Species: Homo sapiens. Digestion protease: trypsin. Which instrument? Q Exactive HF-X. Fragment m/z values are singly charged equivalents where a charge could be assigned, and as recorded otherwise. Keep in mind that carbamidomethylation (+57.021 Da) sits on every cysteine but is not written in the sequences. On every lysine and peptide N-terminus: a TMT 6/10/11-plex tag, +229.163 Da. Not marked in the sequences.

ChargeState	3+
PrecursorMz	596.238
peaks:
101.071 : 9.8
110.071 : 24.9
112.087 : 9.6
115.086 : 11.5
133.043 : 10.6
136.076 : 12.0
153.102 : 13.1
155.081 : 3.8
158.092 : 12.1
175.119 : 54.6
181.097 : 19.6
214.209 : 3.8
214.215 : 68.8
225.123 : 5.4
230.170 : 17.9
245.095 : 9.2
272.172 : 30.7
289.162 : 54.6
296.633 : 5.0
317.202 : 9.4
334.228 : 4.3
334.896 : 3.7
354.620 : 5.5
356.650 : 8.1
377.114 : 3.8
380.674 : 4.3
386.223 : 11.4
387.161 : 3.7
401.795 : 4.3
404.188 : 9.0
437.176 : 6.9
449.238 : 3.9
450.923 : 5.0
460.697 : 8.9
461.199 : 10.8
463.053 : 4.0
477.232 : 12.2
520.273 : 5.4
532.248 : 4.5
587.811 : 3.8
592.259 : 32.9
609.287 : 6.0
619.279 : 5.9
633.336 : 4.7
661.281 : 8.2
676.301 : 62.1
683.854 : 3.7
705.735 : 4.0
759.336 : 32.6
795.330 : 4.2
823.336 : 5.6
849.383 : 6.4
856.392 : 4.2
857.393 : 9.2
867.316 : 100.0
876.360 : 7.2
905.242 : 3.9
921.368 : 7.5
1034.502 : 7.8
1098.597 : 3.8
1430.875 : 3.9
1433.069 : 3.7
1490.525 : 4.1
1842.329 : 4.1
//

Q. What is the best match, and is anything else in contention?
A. SCDCDPM(+15.99)GSQDGGR, 0.99

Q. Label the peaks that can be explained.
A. 175.119 = y1, 289.162 = y3, 404.188 = y4, 532.248 = y5, 619.279 = y6, 676.301 = y7, 823.336 = y8, 460.697 = y9 2+, 317.202 = b1, 477.232 = b2, 592.259 = b3, 867.316 = b5, 158.092 = y1-NH3, 387.161 = y4-NH3, 759.336 = y8-CH4SO, 856.392 = y9-CH4SO, 449.238 = a2, 245.095 = PM(+15.99) internal, 101.071 = Imm-Q, 112.087 = Imm-R-NH3, 133.043 = Imm-C(cam), 230.170 = whole tag